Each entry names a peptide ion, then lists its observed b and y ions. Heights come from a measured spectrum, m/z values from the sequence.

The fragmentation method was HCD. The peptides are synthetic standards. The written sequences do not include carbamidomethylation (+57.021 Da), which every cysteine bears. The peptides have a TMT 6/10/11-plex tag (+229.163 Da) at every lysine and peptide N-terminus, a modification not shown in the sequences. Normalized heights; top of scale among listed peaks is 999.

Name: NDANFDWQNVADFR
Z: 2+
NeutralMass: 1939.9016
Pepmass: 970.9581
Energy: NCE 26
masses: [175.119, 322.187, 344.213, 437.214, 459.240, 508.251, 530.277, 607.320, 644.320, 721.363, 791.389, 849.421, 906.415, 1035.501, 1092.495, 1150.528, 1220.553, 1297.596, 1334.596, 1411.639, 1433.665, 1482.676, 1504.702, 1619.729]
heights: [70, 999, 60, 30, 270, 40, 60, 20, 60, 30, 50, 20, 410, 320, 40, 30, 30, 20, 20, 20, 30, 80, 20, 200]
assignment: ["y1", "y2", "b1", "y3", "b2", "y4", "b3", "y5", "b4", "y6", "b5", "y7", "b6", "y8", "b7", "y9", "b8", "y10", "b9", "y11", "b10", "y12", "b11", "b12"]

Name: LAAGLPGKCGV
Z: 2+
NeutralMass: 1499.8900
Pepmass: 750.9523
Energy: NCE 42
masses: [335.138, 343.254, 414.291, 423.739, 485.328, 542.350, 583.887, 655.434, 663.902, 692.396, 749.418, 752.487, 809.508, 846.471, 959.555, 1016.576, 1087.613, 1158.650]
heights: [30, 749, 579, 70, 390, 949, 80, 430, 20, 130, 100, 10, 20, 999, 60, 90, 70, 100]
assignment: ["y3", "b1", "b2", "y6^2+", "b3", "b4", "b8^2+", "b5", "b9^2+", "y4", "y5", "b6", "b7", "y6", "y7", "y8", "y9", "y10"]

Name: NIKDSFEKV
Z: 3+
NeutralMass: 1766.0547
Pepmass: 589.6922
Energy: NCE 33
masses: [118.086, 344.213, 407.781, 457.297, 465.295, 475.344, 508.811, 582.345, 604.387, 646.866, 655.890, 712.432, 751.455, 825.495, 838.487, 929.582, 953.514]
heights: [10, 70, 50, 40, 999, 110, 100, 90, 80, 180, 90, 80, 40, 50, 340, 20, 40]
assignment: ["y1", "b1", "b3^2+", "b2", "b4^2+", "y2", "b5^2+", "b6^2+", "y3", "b7^2+", "y7^2+", "y8^2+", "y4", "b8^2+", "y5", "b4", "y6"]

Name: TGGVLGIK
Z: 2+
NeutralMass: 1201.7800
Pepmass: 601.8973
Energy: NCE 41
masses: [331.218, 376.276, 388.239, 445.261, 489.360, 544.329, 546.381, 657.413, 659.465, 714.435, 758.534, 815.555, 827.519, 872.577]
heights: [330, 999, 140, 619, 260, 859, 719, 420, 410, 689, 50, 70, 180, 210]
assignment: ["b1", "y1", "b2", "b3", "y2", "b4", "y3", "b5", "y4", "b6", "y5", "y6", "b7", "y7"]

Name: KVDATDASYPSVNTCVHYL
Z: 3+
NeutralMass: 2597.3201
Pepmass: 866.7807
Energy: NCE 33
masses: [266.150, 294.218, 295.165, 343.752, 401.265, 432.224, 436.784, 487.308, 531.293, 544.821, 580.340, 587.428, 595.287, 623.856, 676.819, 686.497, 705.387, 753.914, 792.371, 797.430, 801.523, 846.964, 872.561, 903.986, 906.414, 954.509, 973.608, 1005.482, 1034.525, 1084.059, 1088.635, 1092.514, 1159.672, 1189.567, 1246.704, 1352.630, 1409.768, 1439.662, 1510.699]
heights: [70, 30, 90, 30, 679, 400, 60, 100, 50, 999, 480, 60, 80, 999, 20, 20, 689, 50, 40, 150, 90, 100, 20, 70, 50, 40, 20, 20, 40, 40, 90, 40, 60, 150, 100, 10, 110, 10, 10]
assignment: ["y4^2+", "b1^2+", "y2", "b2^2+", "b3^2+", "y3", "b4^2+", "b5^2+", "y4", "b6^2+", "b7^2+", "b1", "y10^2+", "b8^2+", "y11^2+", "b2", "b9^2+", "b10^2+", "y6", "b11^2+", "b3", "b12^2+", "b4", "b13^2+", "y7", "b14^2+", "b5", "y8", "b15^2+", "b16^2+", "b6", "y9", "b7", "y10", "b8", "y11", "b9", "y12", "y13"]

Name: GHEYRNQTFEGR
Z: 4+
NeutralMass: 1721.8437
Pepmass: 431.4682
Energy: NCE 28
masses: [175.119, 212.629, 232.140, 254.629, 277.150, 287.192, 291.491, 329.505, 361.183, 372.191, 405.874, 424.251, 454.897, 493.754, 504.254, 508.251, 516.918, 553.293, 557.783, 585.786, 608.307, 609.299, 650.307, 681.841]
heights: [190, 529, 470, 90, 210, 80, 30, 30, 899, 480, 579, 460, 40, 180, 130, 999, 30, 70, 529, 759, 559, 220, 689, 120]
assignment: ["y1", "b2^2+", "y2", "y4^2+", "b3^2+", "b1", "b5^3+", "b6^3+", "y3", "b7^3+", "b8^3+", "b2", "b9^3+", "b6^2+", "y8^2+", "y4", "b11^3+", "b3", "b7^2+", "y9^2+", "b8^2+", "y5", "y10^2+", "b9^2+"]

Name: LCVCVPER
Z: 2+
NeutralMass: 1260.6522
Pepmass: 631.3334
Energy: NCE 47
masses: [175.119, 304.162, 343.254, 401.214, 500.283, 503.285, 602.353, 660.313, 759.382, 762.384, 861.452, 919.412]
heights: [999, 30, 440, 340, 90, 829, 290, 50, 40, 200, 20, 50]
assignment: ["y1", "y2", "b1", "y3", "y4", "b2", "b3", "y5", "y6", "b4", "b5", "y7"]

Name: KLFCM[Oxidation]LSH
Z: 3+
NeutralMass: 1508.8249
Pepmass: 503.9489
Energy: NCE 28
masses: [156.077, 243.109, 294.218, 350.760, 356.193, 424.294, 577.827, 634.369, 677.885]
heights: [999, 260, 50, 50, 20, 80, 330, 320, 490]
assignment: ["y1", "y2", "b1^2+", "b2^2+", "y3", "b3^2+", "b5^2+", "b6^2+", "b7^2+"]

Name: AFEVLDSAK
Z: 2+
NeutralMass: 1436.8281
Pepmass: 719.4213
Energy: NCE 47
masses: [301.207, 376.276, 447.313, 448.276, 534.345, 577.318, 649.372, 676.387, 762.456, 789.471, 861.524, 904.498]
heights: [829, 509, 160, 370, 470, 999, 160, 270, 100, 60, 40, 210]
assignment: ["b1", "y1", "y2", "b2", "y3", "b3", "y4", "b4", "y5", "b5", "y6", "b6"]

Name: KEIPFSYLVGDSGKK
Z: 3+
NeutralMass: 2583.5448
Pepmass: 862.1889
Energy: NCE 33
masses: [358.739, 376.276, 415.281, 439.297, 496.811, 525.321, 537.342, 574.856, 580.858, 587.428, 631.398, 662.389, 716.471, 718.931, 768.466, 796.976, 829.555, 829.980, 854.490, 877.587, 878.506, 992.614, 999.569, 1049.635, 1148.704]
heights: [100, 400, 120, 999, 100, 220, 70, 150, 240, 150, 130, 420, 180, 500, 180, 60, 280, 160, 120, 220, 280, 130, 60, 410, 200]
assignment: ["b2^2+", "y1", "b3^2+", "y4^2+", "y5^2+", "y6^2+", "b5^2+", "y7^2+", "b6^2+", "b1", "y8^2+", "b7^2+", "b2", "b8^2+", "b9^2+", "b10^2+", "b3", "y11^2+", "b11^2+", "y4", "y12^2+", "y5", "y14^2+", "y6", "y7"]

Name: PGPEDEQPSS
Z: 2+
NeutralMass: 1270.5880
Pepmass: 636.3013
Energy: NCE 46
masses: [106.050, 193.082, 290.135, 327.223, 384.244, 481.297, 610.340, 725.367, 854.409, 982.468]
heights: [40, 220, 470, 20, 679, 20, 300, 999, 220, 70]
assignment: ["y1", "y2", "y3", "b1", "b2", "b3", "b4", "b5", "b6", "b7"]

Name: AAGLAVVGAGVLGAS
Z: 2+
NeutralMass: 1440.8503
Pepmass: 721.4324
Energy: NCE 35
masses: [106.050, 177.087, 234.108, 301.207, 347.193, 372.244, 429.266, 542.350, 613.387, 712.456, 811.524, 868.545, 939.582, 996.604, 1095.672]
heights: [12, 50, 25, 37, 75, 37, 37, 137, 612, 999, 312, 137, 100, 337, 75]
assignment: ["y1", "y2", "y3", "b1", "y4", "b2", "b3", "b4", "b5", "b6", "b7", "b8", "b9", "b10", "b11"]

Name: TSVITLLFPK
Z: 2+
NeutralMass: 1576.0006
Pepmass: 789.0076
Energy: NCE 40
masses: [331.218, 376.276, 418.250, 473.328, 517.318, 620.397, 630.402, 731.450, 733.481, 844.534, 846.565, 947.613, 957.618, 1060.697, 1104.687, 1159.765, 1246.797]
heights: [130, 200, 280, 999, 370, 250, 290, 400, 110, 340, 60, 90, 290, 50, 90, 10, 20]
assignment: ["b1", "y1", "b2", "y2", "b3", "y3", "b4", "b5", "y4", "b6", "y5", "y6", "b7", "y7", "b8", "y8", "y9"]

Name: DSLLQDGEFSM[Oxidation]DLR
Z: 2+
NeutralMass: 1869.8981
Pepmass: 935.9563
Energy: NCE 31
masses: [175.119, 288.203, 345.197, 403.230, 432.229, 545.313, 637.297, 658.397, 784.366, 786.456, 901.483, 958.504, 970.430, 1085.457, 1087.547, 1213.515, 1234.615, 1321.647, 1326.599, 1526.716, 1583.710]
heights: [120, 999, 230, 30, 110, 210, 20, 240, 50, 150, 649, 40, 270, 40, 170, 60, 80, 40, 50, 50, 150]
assignment: ["y1", "y2", "b1", "y3", "b2", "b3", "y5", "b4", "y6", "b5", "b6", "b7", "y8", "y9", "b8", "y10", "b9", "b10", "y11", "y13", "b12"]